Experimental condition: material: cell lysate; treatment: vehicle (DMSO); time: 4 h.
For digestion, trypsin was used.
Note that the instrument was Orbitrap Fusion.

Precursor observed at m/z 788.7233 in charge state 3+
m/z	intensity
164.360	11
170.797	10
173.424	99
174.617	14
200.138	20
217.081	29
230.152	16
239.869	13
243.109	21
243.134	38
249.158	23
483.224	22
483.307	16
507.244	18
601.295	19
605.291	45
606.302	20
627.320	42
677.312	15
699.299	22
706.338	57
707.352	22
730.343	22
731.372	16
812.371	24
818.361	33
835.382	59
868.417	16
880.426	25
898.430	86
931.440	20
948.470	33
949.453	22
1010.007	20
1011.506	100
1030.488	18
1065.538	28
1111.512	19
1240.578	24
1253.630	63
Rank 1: AKPDTNAAEILEYLETKNQES, secure, 99%
Bonds covered: 11 of 20
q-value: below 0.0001
Taxon: [Clostridium] asparagiforme
Neutral mass: 2363.148 Da
Explained peaks: [(200.138, "b2+"), (217.081, "y2-H2O+"), (230.152, "internal TK"), (243.109, "internal NQ"), (243.134, "internal EI"), (507.244, "internal YLET"), (605.291, "y5+"), (627.320, "b6+"), (706.338, "y6+"), (818.361, "y7-NH3+"), (835.382, "y7+"), (880.426, "b16++"), (898.430, "b9+"), (931.440, "y8-NH3+"), (948.470, "y8+"), (1011.506, "b10+"), (1065.538, "b19++"), (1111.512, "y9+"), (1240.578, "y10+"), (1253.630, "b12+")]